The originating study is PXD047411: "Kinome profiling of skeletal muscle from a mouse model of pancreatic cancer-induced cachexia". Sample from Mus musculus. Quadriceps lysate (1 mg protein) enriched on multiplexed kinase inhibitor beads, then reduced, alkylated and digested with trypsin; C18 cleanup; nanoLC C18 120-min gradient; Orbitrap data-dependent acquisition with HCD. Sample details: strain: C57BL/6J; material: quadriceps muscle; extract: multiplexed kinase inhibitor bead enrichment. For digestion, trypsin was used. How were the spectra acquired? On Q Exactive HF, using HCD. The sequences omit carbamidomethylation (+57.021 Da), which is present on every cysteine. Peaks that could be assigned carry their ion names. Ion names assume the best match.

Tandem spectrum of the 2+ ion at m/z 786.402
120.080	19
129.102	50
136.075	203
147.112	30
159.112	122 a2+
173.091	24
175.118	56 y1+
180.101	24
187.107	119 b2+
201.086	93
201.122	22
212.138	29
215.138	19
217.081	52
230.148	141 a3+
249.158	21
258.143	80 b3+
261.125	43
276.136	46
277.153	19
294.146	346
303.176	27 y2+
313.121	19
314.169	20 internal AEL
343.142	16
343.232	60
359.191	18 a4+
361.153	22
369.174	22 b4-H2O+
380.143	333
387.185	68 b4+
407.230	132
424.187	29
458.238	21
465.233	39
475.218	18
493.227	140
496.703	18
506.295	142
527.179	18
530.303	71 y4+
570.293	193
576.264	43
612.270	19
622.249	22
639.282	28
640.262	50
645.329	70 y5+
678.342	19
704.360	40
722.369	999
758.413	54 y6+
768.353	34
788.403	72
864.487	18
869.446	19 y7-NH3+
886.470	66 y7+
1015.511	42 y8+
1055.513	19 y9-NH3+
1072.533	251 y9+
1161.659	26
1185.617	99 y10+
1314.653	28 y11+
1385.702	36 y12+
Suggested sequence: SVAELGEQIDNLQR [almost certain, 99%]
Mods: none; Chemical formula: C65H110N20O25; Theoretical neutral mass: 1570.7951 Da; Explained intensity: 28%; Neutral mass: 1570.789 Da